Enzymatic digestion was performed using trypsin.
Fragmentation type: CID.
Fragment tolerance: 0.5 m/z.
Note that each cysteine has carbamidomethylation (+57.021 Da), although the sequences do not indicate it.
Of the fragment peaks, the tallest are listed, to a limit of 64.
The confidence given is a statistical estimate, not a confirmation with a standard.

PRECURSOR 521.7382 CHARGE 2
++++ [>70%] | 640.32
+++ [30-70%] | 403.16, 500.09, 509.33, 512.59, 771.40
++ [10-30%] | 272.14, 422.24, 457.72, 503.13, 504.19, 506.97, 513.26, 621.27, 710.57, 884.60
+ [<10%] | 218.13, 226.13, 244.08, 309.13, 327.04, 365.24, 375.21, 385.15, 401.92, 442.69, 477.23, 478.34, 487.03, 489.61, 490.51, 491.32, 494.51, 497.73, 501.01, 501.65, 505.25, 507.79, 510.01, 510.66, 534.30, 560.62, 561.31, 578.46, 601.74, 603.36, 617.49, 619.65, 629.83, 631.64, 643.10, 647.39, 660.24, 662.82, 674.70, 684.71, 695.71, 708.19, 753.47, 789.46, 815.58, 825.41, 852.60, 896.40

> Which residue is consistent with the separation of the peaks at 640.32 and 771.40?
Observed difference: 131.08. Matching residue: methionine (M). Residue mass: 131.04.

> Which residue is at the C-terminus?
K = lysine.

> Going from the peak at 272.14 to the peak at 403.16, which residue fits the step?
The step is 131.02; methionine (M) has residue mass 131.04 and matches it.

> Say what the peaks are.
y_2 at 218.13; y_3 at 365.24; y_4 at 422.24; y_5 at 509.33; y_6 at 640.32; y_7 at 771.40; y_8 at 884.60; y_8²⁺ at 442.69; b_2 at 272.14; b_3 at 403.16; b_4 at 534.30; b_5 at 621.27; b_7 at 825.41; b_8 at 896.40; y_5-H2O at 491.32; b_3-H2O at 385.15; b_6-H2O at 660.24; a_2 at 244.08; a_3 at 375.21; parent-H2O²⁺ at 512.59

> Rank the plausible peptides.
#1 (+43.01)-DLMMSGFAK, 85%
#2 none of these, 15%

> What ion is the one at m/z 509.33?
m/z 509.33 is due to y_5, that is, the last 5 residues (SGFAK), charge 1+.

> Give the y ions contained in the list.
y2, y3, y4, y5, y6, y7 and y8.

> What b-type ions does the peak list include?
b2, b3, b4, b5, b7 and b8.

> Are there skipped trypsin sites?
No.